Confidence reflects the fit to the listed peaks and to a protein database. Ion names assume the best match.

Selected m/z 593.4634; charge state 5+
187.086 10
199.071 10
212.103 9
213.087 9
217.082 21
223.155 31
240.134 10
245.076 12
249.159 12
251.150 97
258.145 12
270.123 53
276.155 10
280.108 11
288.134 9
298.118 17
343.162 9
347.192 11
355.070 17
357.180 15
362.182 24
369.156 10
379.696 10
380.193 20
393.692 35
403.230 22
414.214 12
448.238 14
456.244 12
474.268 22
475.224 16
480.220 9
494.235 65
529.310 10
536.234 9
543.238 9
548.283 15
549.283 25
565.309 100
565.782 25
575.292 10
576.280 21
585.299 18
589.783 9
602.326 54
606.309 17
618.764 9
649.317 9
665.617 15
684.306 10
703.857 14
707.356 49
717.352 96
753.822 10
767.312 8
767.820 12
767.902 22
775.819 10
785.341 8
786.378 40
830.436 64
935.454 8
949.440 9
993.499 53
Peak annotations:
276.16 y2 +EK
347.19 y3 +A
448.24 y4 +T
549.28 y5 +T
606.31 y6 +G
707.36 y7 +T
935.45 y9 +PM
258.15 y2-H2O
298.12 b2-H2O
369.16 b3-H2O
288.13 a2
Possible identities:
1) EWAM[Oxidation]EHGATHYTHWFQPMTGTTAEK - medium
2) EWAMEHGATHYTHWFQPM[Oxidation]TGTTAEK - very low
From protein: Glutamine synthetase (glnA, Q8KCK4)
Another precursor seems to contribute: DEKYLHYIDQALDR, 3+, precursor 593.63. Ions: b2 245.08, y3 403.23, y4 474.27, b4 536.23, y5 602.33, b5 649.32, y6 717.35, b6 786.38, y7 830.44, b7 949.44, y8 993.50

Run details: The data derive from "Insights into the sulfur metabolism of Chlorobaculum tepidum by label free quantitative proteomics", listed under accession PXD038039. Sample origin: Chlorobaculum tepidum TLS. Conditions of this sample: material: whole cell lysate; time: 20 hours post incubation. The proteins underwent trypsin digestion. For these spectra the fragmentation method was HCD.